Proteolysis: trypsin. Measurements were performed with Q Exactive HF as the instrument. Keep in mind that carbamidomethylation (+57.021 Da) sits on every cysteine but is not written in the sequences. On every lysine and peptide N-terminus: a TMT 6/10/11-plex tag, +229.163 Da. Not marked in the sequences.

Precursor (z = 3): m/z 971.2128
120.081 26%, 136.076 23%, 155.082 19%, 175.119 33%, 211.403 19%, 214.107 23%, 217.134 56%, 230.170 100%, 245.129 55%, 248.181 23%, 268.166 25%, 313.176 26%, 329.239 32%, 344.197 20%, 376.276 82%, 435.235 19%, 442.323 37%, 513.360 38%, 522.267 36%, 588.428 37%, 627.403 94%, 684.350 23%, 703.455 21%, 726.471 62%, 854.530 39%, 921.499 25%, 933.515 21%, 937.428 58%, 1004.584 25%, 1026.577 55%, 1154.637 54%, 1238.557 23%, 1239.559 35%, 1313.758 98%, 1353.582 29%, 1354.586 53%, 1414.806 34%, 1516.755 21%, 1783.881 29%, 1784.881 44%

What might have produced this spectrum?
VIANVQGDQPFVTPGLLQALVSPYR
Match confidence: confident

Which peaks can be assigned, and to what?
120.081 -> imm(F); 136.076 -> imm(Y); 155.082 -> internal PG; 175.119 -> y1; 217.134 -> internal PF-28; 230.170 -> tag ion; 245.129 -> internal PF; 268.166 -> internal PGL; 329.239 -> b1; 344.197 -> internal PFV; 435.235 -> y3; 442.323 -> b2; 513.360 -> b3; 522.267 -> y4; 627.403 -> b4; 726.471 -> b5; 854.530 -> b6; 933.515 -> y8; 1026.577 -> b8; 1154.637 -> b9; 1313.758 -> y12; 1414.806 -> y13

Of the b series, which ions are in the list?
b1, b2, b3, b4, b5, b6, b8 and b9.